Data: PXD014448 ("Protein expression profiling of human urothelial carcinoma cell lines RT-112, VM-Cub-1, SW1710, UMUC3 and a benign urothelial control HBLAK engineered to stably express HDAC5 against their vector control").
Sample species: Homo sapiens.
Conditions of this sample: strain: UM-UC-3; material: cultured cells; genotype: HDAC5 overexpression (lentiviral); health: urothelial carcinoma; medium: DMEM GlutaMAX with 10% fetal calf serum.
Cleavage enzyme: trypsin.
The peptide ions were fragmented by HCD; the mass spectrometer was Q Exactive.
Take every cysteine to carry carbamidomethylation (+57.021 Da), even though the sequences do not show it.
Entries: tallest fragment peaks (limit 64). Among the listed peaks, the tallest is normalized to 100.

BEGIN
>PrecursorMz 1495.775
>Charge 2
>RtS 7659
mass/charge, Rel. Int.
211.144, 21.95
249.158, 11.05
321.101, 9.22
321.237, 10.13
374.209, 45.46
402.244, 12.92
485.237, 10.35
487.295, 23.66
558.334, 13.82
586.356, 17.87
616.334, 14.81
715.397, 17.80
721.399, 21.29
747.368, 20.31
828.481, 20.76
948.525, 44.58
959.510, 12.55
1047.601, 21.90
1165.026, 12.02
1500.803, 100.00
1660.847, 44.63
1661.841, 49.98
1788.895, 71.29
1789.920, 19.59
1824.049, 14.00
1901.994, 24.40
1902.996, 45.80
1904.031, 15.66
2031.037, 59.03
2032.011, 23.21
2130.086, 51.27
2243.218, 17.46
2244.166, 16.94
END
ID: LMEPIYLVEIQCPEQVVGGIYGVLNR selected as M+1
ID confidence: 0.90
Modifications: only the fixed ones | Formula: C135H217N33O39S2 | Calculated mass: 2988.5453 Da | Bond coverage: 12 of 25 | Measured neutral mass: 2989.535 Da (M+1 peak)
Peak annotations: 211.144: int PI; 374.209: int PIY; 402.244: y(3); 558.334: y(5); 586.356: int PIYLV; 715.397: int PIYLVE; 721.399: y(6); 747.368: b(6); 948.525: y(9); 959.510: b(8); 1047.601: y(10); 1500.803: y(14); 1660.847: y(15); 1661.841: y(15) iso1; 1788.895: y(16); 1901.994: y(17); 1902.996: y(17) iso1; 2031.037: y(18); 2130.086: y(19); 2243.218: y(20)